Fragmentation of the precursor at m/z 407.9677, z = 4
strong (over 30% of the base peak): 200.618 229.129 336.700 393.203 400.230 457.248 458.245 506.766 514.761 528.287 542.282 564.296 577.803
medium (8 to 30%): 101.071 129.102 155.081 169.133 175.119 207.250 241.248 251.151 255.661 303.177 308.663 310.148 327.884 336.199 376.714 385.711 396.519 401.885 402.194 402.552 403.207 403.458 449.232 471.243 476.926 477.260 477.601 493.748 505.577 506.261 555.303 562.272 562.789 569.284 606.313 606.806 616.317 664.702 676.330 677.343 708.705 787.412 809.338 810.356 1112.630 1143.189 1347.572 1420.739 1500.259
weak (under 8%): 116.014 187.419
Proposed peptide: EAPHLEKQPAAGPQR
Match probability: 99%
Monoisotopic mass: 1627.8431 Da
Intensity explained: 44%
Precursor neutral mass: 1627.842 Da
Order not shown by the fragments: E1-A2, P3-A10
Identified fragments: 101.07: Q immonium | 155.08: GP internal | 175.12: y1 | 200.62: y3 2+ | 229.13: y4 2+ | 251.15: HL internal | 303.18: y2 | 400.23: y3 | 457.25: y4 | 476.93: y13 3+ | 477.26: y13 3+ isotope | 506.77: b9-H2O 2+ | 528.29: y5 | 542.28: b10-H2O 2+ | 577.80: b11-H2O 2+ | 606.31: b12-H2O 2+ | 606.81: b12-NH3 2+ | 787.41: b7-H2O

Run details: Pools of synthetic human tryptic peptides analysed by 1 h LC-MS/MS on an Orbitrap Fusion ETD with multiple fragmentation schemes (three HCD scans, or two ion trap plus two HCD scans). Recorded for this sample: run type: standard. Fragmentation used: HCD. No biological sample was used; the peptides were synthesised.